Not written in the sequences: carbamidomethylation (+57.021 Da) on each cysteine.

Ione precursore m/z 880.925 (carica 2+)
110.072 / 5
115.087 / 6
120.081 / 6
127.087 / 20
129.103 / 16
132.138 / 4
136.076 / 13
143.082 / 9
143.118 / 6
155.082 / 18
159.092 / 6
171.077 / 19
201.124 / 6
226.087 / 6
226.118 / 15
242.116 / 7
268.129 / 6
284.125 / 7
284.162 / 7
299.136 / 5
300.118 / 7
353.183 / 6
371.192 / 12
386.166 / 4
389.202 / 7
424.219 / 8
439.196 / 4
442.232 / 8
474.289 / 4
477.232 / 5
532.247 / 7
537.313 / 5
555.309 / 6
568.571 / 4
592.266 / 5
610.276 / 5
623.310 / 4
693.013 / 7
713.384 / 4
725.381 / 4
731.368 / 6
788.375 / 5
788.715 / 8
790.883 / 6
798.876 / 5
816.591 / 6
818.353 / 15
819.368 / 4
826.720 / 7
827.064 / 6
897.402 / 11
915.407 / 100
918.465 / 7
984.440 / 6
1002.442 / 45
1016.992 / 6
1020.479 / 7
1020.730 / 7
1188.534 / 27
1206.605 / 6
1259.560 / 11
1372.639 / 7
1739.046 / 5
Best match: TSISLAWSPPEDEGGSK (confident, 99%)
PTMs: none | Explained intensity: 50% | Bond coverage: 8 of 16 | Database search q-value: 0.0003 | Source protein: Titin (TTN, A0ABM5EUM0) | Protein's organism: Pogona vitticeps | Measured neutral mass: 1759.835 Da | Order not shown by the fragments: T1-S4, P10-E11, E13-K17
Peaks accounted for: 129.103 [y1-H2O]; 159.092 [imm. W]; 171.077 [b2-H2O]; 201.124 [SI internal]; 284.162 [b3-H2O]; 371.192 [b4-H2O]; 389.202 [b4]; 477.232 [y5]; 555.309 [b6-H2O]; 592.266 [y6]; 818.353 [y8]; 897.402 [y9-H2O]; 915.407 [y9]; 984.440 [y10-H2O]; 1002.442 [y10]; 1188.534 [y11]; 1259.560 [y12]; 1372.639 [y13]

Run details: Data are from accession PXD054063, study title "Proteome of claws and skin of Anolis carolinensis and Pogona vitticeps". Species listed for the study: Anolis carolinensis and Pogona vitticeps. Sample conditions: material: back skin. For digestion, trypsin was used. The fragmentation method was HCD, and the measurements were made on Orbitrap Exploris 480.